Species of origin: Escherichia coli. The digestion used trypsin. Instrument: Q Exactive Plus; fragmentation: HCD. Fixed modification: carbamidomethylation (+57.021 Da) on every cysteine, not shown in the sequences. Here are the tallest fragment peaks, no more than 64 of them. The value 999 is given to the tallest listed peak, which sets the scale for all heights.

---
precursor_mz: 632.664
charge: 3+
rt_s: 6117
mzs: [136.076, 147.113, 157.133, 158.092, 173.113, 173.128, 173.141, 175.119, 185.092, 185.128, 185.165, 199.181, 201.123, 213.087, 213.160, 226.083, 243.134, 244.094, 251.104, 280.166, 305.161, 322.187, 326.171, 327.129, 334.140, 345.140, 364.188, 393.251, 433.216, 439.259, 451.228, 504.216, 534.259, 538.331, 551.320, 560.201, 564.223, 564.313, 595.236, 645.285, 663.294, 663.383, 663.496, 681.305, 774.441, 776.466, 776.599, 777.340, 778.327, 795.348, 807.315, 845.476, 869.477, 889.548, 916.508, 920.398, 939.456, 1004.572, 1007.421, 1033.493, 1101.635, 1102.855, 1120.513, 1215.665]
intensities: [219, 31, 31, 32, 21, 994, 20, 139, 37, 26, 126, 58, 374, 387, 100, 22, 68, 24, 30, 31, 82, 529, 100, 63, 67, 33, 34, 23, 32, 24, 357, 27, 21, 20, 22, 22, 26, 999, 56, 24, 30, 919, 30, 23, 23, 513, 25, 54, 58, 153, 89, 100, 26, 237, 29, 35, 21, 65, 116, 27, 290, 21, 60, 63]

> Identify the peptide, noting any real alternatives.
TVYSTENPDLLVLEFR
ID confidence: confident, 99%

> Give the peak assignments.
175.119 [y1] | 322.187 [y2] | 451.228 [y3] | 564.313 [y4] | 663.383 [y5] | 776.466 [y6] | 889.548 [y7] | 1004.572 [y8] | 1101.635 [y9] | 551.320 [y9 2+] | 1215.665 [y10] | 201.123 [b2] | 364.188 [b3] | 681.305 [b6] | 795.348 [b7] | 1007.421 [b9] | 1120.513 [b10] | 158.092 [y1-NH3] | 305.161 [y2-NH3] | 433.216 [y3-H2O] | 534.259 [b5-H2O] | 663.294 [b6-H2O] | 777.340 [b7-H2O] | 778.327 [b7-NH3] | 173.128 [a2] | 185.092 [internal PD-CO] | 185.165 [internal LV-CO] | 213.087 [internal PD] | 213.160 [internal LV] | 226.083 [internal EN-H2O] | 243.134 [internal LE] | 244.094 [internal EN] | 251.104 [internal YS] | 326.171 [internal PDL] | 327.129 [internal NPD] | 345.140 [internal TEN] | 136.076 [imm Y]

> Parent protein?
Phosphoribosylaminoimidazole-succinocarboxamide synthase (purC, P0A7D9), residues 14 to 29.

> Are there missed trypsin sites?
No missed cleavages.